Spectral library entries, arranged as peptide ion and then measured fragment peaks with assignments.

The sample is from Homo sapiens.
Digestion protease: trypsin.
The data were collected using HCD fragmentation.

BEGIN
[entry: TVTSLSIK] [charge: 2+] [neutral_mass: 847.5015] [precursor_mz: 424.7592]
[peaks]
101.072=88
102.056=40
110.072=90
120.081=91
128.107=49
129.103=225 (y1-H2O)
130.087=81 (y1-NH3)
136.076=53
147.113=226 (y1)
155.118=52
157.134=87
166.087=44
173.129=999 (a2)
175.119=103
185.129=50
185.165=557
199.181=47
201.124=183 (b2)
213.160=153
223.107=39
258.119=50
260.197=48 (y2)
276.157=63
288.203=44
311.179=49
347.229=79 (y3)
371.194=93 (b4-H2O)
377.204=149
389.203=55 (b4)
547.348=55 (y5)
563.284=41
564.288=85
617.310=55
623.353=44
634.321=183
635.323=541
648.394=570 (y6)
663.332=107
733.382=60
734.388=314
END
Est. probability: 99%

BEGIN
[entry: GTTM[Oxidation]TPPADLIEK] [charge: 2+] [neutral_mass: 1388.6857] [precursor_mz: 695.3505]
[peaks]
129.103=57 (y1-H2O)
147.113=96 (y1)
203.955=91
214.054=43
224.103=50
226.120=35
242.114=100 (b3-H2O)
243.144=36
249.091=137 (internal TM[Oxidation])
258.147=54 (y2-H2O)
276.156=90 (y2)
302.021=41
332.130=45 (internal TTM[Oxidation]-H2O)
350.140=50 (internal TTM[Oxidation])
371.139=61
389.150=85 (b4-H2O)
389.241=43 (y3)
426.198=54
441.750=81 (y8 2+)
444.206=67
454.179=40
472.187=90
483.270=37 (y9-H2O 2+)
490.196=87 (b5-H2O)
494.263=38 (internal PPADL)
502.323=51 (y4)
556.787=84 (y10-H2O 2+)
607.319=124 (y11-H2O 2+)
645.340=37
654.850=44
677.338=92
686.343=77 (prec-H2O 2+)
736.390=44
785.437=105 (y7)
864.479=43 (y8-H2O)
882.495=999 (y8)
977.494=127
983.543=257 (y9)
1113.521=38
1130.571=52 (y10)
END
Est. probability: 99%

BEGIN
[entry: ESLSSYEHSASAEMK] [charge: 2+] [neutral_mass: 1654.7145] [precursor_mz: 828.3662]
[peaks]
122.275=181
134.926=225
135.495=189
181.669=199
199.069=196 (b2-H2O)
204.731=313
204.749=423
217.081=245 (b2)
234.295=188
278.153=668 (y2)
301.997=346
302.036=381
312.156=240 (b3-H2O)
318.574=200
579.604=243
663.782=311 (y12 2+)
680.104=206
720.324=274 (y13 2+)
723.330=315 (y7)
819.359=999 (prec-H2O 2+)
860.395=555 (y8)
989.421=322 (y9)
1152.491=237 (y10)
1326.560=406 (y12)
1354.411=223
1360.578=270
1378.563=308 (b13)
1515.003=264
1622.642=226
1668.520=285
END
Est. probability: 99%